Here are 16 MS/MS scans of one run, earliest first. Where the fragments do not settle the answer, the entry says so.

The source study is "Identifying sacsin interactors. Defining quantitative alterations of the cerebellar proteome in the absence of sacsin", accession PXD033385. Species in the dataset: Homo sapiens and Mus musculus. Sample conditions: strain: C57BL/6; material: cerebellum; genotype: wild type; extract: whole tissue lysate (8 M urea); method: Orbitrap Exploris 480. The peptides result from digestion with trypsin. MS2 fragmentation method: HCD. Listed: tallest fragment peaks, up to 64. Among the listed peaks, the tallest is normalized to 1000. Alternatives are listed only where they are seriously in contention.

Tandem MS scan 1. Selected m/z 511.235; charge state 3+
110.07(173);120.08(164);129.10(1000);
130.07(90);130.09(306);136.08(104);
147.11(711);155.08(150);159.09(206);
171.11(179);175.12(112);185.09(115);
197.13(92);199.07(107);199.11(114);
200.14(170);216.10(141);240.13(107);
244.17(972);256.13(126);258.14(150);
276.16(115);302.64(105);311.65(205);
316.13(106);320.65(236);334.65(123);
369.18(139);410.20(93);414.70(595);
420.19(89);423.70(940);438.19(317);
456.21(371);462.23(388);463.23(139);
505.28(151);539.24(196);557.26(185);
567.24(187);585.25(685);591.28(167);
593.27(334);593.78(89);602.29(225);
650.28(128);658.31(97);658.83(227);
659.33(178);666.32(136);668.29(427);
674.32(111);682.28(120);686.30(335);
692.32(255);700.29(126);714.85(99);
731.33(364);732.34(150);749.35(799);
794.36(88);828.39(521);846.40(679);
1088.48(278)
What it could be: {"ESKE(-h2o)ETPGTEWEK": "45%", "ESKEE(-h2o)TPGTEWEK": "20%", "ES(-h2o)KEETPGTEWEK": "10%", "E(-h2o)SKEETPGTEWEK": "10%"}
These differ only in where the modification sits.
Peak labels under the best match:
129.10: y1-H2O+
130.07: y2-NH3++
130.09: y1-NH3+
147.11: y1+
155.08: internal PG
159.09: imm W
171.11: internal TP-CO
199.07: b2-H2O+
199.11: internal TP
240.13: internal KE(-h2o)
256.13: internal TPG
258.14: y2-H2O+
276.16: y2+
316.13: internal EW
334.65: b6-H2O++
369.18: internal KE(-h2o)E
414.70: y7-H2O++
423.70: y7++
438.19: b4-H2O+
456.21: b4+
462.23: y3+
557.26: a5+
567.24: b5-H2O+
585.25: b5+
591.28: y4+
658.31: y11++
668.29: b6-H2O+
674.32: y5-H2O+
686.30: b6+
692.32: y5+
700.29: internal PGTEWE
731.33: y6-H2O+
749.35: y6+
828.39: y7-H2O+
846.40: y7+

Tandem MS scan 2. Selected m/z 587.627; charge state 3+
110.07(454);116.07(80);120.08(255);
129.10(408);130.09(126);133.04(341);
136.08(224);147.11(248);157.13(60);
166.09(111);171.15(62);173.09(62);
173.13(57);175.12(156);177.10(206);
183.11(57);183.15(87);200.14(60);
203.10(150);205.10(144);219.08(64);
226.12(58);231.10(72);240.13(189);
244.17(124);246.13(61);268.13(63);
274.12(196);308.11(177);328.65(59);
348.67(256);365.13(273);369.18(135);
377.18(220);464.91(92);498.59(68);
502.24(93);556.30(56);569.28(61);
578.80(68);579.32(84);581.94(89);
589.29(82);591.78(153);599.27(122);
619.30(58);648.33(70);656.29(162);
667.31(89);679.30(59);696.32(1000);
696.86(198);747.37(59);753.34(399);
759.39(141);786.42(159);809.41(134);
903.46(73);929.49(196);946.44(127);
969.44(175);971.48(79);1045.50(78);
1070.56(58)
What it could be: {"N(-nh3)GLTPLHVAAHYDNQK": "70%"}
Peak labels:
110.07: imm H
129.10: y1-H2O+
130.09: y1-NH3+
136.08: imm Y
147.11: y1+
240.13: a3+
268.13: b3+
369.18: b4+
498.59: y13+++
579.32: b6+
581.94: precursor-NH3+++
591.78: y10++
648.33: y11++
667.31: y5+
696.86: y12++
747.37: y13++
946.44: y8+
1045.50: y9+

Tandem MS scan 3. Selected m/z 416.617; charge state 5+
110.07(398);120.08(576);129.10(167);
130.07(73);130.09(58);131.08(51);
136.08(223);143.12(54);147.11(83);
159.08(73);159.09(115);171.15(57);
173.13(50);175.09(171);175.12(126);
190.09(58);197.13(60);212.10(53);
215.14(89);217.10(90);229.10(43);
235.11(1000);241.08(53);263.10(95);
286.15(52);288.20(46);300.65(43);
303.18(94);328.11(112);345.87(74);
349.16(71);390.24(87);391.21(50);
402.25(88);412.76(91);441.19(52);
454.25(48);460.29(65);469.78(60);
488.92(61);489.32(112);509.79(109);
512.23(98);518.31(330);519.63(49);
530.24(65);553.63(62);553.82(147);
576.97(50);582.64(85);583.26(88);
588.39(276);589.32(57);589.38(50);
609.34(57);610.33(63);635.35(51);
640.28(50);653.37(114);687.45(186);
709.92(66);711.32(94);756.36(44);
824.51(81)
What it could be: {"DFASCHLAQAPNHVVVSRK": "99%"}
Peak labels:
110.07: imm H
120.08: imm F
129.10: y1-H2O+
130.09: y1-NH3+
131.08: internal AS-CO
147.11: y1+
159.08: internal AS
212.10: internal PN
235.11: a2+
241.08: internal CH
263.10: b2+
328.11: internal SCH
345.87: y9+++
349.16: internal PNH
390.24: y3+
412.76: y7++
441.19: internal SCHL
469.78: y8++
509.79: y9-NH3++
518.31: y9++
553.63: y15+++
553.82: y10++
582.64: y16+++
609.34: y11-NH3++
653.37: y12++
687.45: y6+
709.92: y13++
824.51: y7+

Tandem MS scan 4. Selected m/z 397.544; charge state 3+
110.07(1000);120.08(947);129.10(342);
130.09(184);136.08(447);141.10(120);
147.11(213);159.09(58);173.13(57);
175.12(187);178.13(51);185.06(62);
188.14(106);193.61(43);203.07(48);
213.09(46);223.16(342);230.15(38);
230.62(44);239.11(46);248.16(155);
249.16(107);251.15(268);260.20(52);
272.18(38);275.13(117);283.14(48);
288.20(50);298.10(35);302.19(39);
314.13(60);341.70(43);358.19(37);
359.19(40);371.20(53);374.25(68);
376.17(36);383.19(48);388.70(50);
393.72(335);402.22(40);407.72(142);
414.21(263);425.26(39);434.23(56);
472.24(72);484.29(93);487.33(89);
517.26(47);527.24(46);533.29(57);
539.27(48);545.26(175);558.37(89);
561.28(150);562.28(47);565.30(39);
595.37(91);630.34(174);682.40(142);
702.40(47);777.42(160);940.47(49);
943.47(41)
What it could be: {"HIYFIT(-h2o)GETK": "90%"}
Peak labels:
110.07: imm H
120.08: imm F
129.10: y1-H2O+
130.09: y1-NH3+
136.08: imm Y
147.11: y1+
223.16: a2+
230.15: y2-H2O+
248.16: y2+
251.15: b2+
359.19: y3-H2O+
383.19: internal IT(-h2o)GE
407.72: b7++
414.21: b3+
434.23: y4+
472.24: b8++
517.26: y5+
561.28: b4+
630.34: y6+
777.42: y7+
940.47: y8+
943.47: b8+

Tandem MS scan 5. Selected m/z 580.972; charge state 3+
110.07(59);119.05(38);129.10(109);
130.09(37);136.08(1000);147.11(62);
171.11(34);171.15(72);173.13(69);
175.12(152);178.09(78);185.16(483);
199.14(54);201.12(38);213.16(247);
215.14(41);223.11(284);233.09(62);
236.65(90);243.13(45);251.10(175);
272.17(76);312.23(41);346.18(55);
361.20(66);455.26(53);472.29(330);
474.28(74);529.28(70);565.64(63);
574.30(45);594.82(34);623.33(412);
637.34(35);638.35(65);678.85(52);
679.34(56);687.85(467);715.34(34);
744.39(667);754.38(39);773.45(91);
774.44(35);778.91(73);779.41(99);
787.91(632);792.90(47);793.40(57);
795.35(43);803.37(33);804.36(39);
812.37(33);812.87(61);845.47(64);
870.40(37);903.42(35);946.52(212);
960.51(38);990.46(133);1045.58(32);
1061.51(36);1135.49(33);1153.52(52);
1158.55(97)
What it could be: {"VIVVGN(-nh3)PANTNC(cam)LTASK": "35%"}
Peak labels:
129.10: y1-H2O+
130.09: y1-NH3+
147.11: y1+
185.16: a2+
213.16: b2+
312.23: b3+
679.34: y6+
715.34: y14++
990.46: y9-H2O+
1061.51: y10-H2O+
1158.55: y11-H2O+

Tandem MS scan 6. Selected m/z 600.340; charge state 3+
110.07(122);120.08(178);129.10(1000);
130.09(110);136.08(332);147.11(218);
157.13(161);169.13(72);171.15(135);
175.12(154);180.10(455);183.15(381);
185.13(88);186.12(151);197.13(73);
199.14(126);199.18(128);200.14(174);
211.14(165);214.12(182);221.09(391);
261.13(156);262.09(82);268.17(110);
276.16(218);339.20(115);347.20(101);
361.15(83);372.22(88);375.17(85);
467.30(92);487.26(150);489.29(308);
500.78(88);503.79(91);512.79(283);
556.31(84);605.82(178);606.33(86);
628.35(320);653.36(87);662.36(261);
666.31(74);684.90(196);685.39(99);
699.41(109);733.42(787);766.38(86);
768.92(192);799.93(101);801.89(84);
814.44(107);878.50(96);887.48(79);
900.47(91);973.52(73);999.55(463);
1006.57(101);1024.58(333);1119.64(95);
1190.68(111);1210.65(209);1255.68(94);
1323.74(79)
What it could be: {"YGIPIGAKPTNVQLAKE": "99%"}
Peak labels:
136.08: imm Y
221.09: b2+
268.17: internal GIP
276.16: y2+
339.20: internal PIGA
347.20: y3+
467.30: internal PIGAK
489.29: y14+++
628.35: y12++
653.36: internal PTNVQL
684.90: y13++
733.42: y14++
999.55: y9+

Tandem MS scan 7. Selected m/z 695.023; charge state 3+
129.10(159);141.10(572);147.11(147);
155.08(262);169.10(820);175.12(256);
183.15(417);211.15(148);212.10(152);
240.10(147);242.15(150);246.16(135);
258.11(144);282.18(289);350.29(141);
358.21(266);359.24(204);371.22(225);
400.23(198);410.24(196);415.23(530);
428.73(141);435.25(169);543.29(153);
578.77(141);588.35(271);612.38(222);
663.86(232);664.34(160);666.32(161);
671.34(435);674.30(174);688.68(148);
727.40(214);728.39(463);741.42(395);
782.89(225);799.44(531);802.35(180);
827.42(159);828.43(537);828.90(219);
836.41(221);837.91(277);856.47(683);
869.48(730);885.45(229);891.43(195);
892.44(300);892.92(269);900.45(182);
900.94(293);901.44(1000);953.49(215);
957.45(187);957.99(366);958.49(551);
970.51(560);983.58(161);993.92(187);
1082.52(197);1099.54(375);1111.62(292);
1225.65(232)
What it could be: {"APIQW(diox)EERNVTAIQGPGGK": "90%"}
Peak labels:
129.10: y1-H2O+
141.10: a2+
147.11: y1+
169.10: b2+
212.10: internal GPG
282.18: b3+
358.21: y4+
410.24: b4+
415.23: y5+
543.29: y6+
578.77: b9++
663.86: y13++
671.34: y18+++
727.40: y8+
728.39: y14++
828.90: y15-NH3++
892.44: y16-H2O++
892.92: y16-NH3++
901.44: y16++
957.99: y17++
958.49: y17++ iso1

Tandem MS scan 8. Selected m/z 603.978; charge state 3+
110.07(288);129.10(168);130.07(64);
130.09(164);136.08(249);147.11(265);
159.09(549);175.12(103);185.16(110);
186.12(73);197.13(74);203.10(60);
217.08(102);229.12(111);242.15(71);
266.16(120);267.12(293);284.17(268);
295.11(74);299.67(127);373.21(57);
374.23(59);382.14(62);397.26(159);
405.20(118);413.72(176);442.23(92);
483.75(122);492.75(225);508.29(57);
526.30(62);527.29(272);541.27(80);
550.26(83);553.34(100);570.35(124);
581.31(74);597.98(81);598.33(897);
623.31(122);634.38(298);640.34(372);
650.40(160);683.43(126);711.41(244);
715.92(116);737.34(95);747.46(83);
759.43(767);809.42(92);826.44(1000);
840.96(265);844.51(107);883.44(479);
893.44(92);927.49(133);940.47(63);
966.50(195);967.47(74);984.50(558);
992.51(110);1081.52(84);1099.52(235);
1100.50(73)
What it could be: {"QRLQ(deam)ALDTGWNELHK": "70%", "Q(deam)RLQALDTGWNELHK": "25%"}
These differ only in where the modification sits.
Peak labels under the best match:
110.07: imm H
129.10: y1-H2O+
130.09: y1-NH3+
147.11: y1+
159.09: imm W
217.08: internal DT
229.12: internal LD
266.16: y2-H2O+
284.17: y2+
299.67: b5++
397.26: y3+
405.20: y6-NH3++
413.72: b7++
442.23: y7++
483.75: b9-H2O++
492.75: b9++
508.29: y4-H2O+
526.30: y4+
527.29: b4+
550.26: y9++
581.31: b5-NH3+
597.98: precursor-H2O+++
598.33: b5+
623.31: y5-NH3+
640.34: y5+
711.41: b6+
809.42: b7-NH3+
826.44: b7+
883.44: y7+
927.49: b8+
966.50: b9-H2O+
967.47: b9-NH3+
984.50: b9+
1081.52: y9-H2O+
1099.52: y9+

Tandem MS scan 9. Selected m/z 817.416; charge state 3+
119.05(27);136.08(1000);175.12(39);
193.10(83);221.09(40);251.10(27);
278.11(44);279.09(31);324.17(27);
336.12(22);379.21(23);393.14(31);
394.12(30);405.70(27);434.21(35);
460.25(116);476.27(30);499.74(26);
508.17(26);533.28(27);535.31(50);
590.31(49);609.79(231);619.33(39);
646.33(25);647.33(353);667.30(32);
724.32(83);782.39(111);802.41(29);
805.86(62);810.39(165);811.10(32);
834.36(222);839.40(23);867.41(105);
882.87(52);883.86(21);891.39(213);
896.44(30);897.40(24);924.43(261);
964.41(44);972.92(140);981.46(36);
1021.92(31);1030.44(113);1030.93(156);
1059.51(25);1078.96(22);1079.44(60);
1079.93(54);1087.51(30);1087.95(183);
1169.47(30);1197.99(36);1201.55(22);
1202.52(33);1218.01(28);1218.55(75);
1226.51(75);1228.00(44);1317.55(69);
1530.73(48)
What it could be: {"RNMGMIVINEGSLDGTRETLSR with an M+1 precursor": "45%"}
Peak labels:
175.12: y1+
460.25: y8++
646.33: y12++
802.41: b7+
1530.73: b14+

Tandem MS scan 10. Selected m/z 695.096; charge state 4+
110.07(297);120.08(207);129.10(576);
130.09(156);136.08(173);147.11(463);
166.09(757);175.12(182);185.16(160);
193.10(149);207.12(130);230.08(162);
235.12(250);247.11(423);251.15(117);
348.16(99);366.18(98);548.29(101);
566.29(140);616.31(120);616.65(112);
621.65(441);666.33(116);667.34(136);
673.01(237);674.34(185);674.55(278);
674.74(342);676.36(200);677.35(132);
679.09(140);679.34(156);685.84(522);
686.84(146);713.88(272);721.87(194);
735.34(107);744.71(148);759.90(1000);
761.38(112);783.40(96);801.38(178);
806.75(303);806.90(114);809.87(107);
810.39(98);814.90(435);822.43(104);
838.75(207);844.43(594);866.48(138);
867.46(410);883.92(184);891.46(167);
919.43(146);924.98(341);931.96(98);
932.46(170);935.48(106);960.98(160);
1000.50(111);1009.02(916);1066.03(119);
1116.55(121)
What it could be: {"VM(ox)LGETNPADSKPGTIRGDFCIQVGR": "90%"}
Peak labels:
120.08: imm F
175.12: y1+
247.11: b2+
673.01: y19+++
674.34: y12-NH3++
744.71: y21+++
759.90: y14++
806.75: y23+++
822.43: y7+
844.43: y24+++
867.46: y16++
919.43: y8-H2O+
924.98: y17++
1000.50: y19-NH3++
1009.02: y19++
1066.03: y20++
1116.55: y21++

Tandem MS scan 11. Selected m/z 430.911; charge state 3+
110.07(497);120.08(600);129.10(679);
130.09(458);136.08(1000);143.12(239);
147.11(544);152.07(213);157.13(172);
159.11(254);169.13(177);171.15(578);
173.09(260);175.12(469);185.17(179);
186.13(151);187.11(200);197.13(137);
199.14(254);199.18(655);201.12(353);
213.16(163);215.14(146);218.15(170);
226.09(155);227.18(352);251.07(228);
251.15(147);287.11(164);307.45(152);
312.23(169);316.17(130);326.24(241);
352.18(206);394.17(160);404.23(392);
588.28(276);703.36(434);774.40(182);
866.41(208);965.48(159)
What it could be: {"LLVVYPW(ox)TQR": "60%", "LLVVYP(ox)WTQR": "10%"}
These differ only in where the modification sits.
Peak labels under the best match:
136.08: imm Y
175.12: y1+
199.18: a2+
227.18: b2+
312.23: internal LVV
326.24: b3+
352.18: y5++
404.23: y3+
588.28: y4-H2O+
703.36: y5+
866.41: y6+
965.48: y7+

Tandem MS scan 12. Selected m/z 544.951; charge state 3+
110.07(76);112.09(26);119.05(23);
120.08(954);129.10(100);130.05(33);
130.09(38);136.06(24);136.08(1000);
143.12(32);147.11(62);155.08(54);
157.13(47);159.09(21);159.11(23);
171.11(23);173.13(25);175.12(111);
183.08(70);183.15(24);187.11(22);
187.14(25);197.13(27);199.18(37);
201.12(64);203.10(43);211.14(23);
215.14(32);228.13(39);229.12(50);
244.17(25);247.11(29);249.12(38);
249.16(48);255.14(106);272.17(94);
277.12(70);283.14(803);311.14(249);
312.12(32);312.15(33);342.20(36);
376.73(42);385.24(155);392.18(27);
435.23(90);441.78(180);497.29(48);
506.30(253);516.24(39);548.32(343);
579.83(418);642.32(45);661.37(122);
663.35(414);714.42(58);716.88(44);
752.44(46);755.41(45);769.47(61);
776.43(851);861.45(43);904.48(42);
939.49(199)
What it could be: {"EAE(-h2o)YFELPELVRR": "85%"}
Peak labels:
112.09: imm R-NH3
120.08: imm F
136.08: imm Y
175.12: y1+
183.08: b2-H2O+
183.15: internal LP-CO
211.14: internal LP
249.12: internal FE-CO
277.12: internal FE
283.14: internal YF-CO
311.14: internal YF
312.12: b3+
342.20: internal ELV
376.73: y6-NH3++
385.24: y6++
441.78: y7++
497.29: y8-H2O++
506.30: y8++
579.83: y9++
661.37: y10++
716.88: y11++
752.44: y6-NH3+
769.47: y6+

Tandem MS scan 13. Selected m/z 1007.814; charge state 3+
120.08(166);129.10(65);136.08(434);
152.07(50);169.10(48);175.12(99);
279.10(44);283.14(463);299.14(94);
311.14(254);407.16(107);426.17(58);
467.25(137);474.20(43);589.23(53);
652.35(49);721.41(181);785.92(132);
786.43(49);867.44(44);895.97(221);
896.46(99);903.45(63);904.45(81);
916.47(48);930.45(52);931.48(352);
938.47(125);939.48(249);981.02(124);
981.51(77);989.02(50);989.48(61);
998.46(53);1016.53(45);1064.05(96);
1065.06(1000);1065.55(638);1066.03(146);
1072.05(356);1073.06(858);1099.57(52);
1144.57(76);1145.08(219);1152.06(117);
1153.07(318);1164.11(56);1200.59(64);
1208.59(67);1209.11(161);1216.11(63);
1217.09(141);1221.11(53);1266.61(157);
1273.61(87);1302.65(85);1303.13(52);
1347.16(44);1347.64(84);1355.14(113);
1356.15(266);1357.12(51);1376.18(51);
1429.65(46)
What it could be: {"YFYDQC(cam)P(ox)AVAGYGPIEQLPDYNRIR": "70%"}
Peak labels:
120.08: imm F
136.08: imm Y
175.12: y1+
279.10: internal YD
283.14: a2+
311.14: b2+
407.16: internal YDQ
426.17: internal FYD
467.25: y7++
474.20: b3+
589.23: b4+
652.35: y10++
721.41: y5+
785.92: y13++
867.44: y14++
895.97: y15++
916.47: y7-NH3+
931.48: y16++
981.02: y17++
1016.53: y18++
1064.05: y19-H2O++
1073.06: y19++
1144.57: y20-NH3++
1153.07: y20++
1208.59: y21-NH3++
1217.09: y21++
1347.16: y23-H2O++
1347.64: y23-NH3++
1356.15: y23++

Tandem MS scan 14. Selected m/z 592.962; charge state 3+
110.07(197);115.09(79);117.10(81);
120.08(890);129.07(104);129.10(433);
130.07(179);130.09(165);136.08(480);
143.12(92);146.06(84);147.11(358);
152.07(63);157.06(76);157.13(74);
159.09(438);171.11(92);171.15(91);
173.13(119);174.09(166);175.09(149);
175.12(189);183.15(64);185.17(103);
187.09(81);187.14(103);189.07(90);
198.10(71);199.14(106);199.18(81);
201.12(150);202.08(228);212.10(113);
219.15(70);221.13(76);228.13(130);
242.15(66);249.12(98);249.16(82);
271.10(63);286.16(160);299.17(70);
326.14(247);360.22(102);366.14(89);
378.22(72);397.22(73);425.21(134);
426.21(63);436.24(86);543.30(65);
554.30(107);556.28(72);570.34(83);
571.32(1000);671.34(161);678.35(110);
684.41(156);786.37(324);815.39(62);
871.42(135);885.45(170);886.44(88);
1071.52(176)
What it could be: {"VQAMYIWVDGT(-h2o)GEGLR": "25%", "VQAMYIWVDGTGE(-h2o)GLR": "10%"}
These differ only in where the modification sits.
Peak labels under the best match:
136.08: imm Y
159.09: imm W
175.12: y1+
228.13: b2+
299.17: b3+
671.34: y7+
786.37: y8+
885.45: y9+
1071.52: y10+

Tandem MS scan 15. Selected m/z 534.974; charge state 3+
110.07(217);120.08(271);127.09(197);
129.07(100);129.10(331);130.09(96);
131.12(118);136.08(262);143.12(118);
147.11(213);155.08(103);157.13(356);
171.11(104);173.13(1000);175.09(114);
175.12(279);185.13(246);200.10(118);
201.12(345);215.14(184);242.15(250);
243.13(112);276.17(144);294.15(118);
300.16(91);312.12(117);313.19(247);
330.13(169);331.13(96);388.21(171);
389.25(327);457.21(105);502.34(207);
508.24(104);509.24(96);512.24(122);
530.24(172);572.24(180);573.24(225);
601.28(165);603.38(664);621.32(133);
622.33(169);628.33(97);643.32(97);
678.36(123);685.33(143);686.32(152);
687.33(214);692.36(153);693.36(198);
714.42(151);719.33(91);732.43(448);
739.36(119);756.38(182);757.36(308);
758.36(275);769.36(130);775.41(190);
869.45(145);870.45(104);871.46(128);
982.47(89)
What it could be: {"IQALESNLETLLTR with an M+2 precursor": "85%", "IQALESN(deam)LETLLTR with an M+1 precursor": "5%"}
A deamidated peptide is hard to tell from a heavier isotope of the unmodified one.
Peak labels under the best match:
175.12: y1+
242.15: b2+
276.17: y2+
313.19: b3+
389.25: y3+
502.34: y4+
603.38: y5+
714.42: y6-H2O+
732.43: y6+
739.36: b7-NH3+

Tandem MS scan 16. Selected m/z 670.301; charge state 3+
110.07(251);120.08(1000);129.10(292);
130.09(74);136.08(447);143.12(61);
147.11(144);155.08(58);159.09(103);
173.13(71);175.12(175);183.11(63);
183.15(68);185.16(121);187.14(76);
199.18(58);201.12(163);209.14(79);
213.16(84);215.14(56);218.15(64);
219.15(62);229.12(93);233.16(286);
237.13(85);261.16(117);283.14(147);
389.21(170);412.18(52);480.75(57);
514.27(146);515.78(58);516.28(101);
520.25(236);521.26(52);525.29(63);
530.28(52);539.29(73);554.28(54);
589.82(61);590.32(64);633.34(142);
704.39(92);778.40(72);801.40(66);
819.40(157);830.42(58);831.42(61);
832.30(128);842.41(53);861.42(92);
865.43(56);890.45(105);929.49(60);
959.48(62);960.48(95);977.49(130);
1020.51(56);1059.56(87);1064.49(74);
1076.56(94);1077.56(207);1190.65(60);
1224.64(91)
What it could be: {"YFDSFGDLSSAS(fo)AIMGNAK": "90%"}
Peak labels:
120.08: imm F
129.10: y1-H2O+
130.09: y1-NH3+
136.08: imm Y
147.11: y1+
201.12: y2-NH3+
218.15: y2+
229.12: internal DL
283.14: a2+
389.21: y4+
520.25: y5+
633.34: y6+
704.39: y7+
801.40: y8-H2O+
819.40: y8+
890.45: y9+
959.48: y10-H2O+
977.49: y10+
1064.49: y11+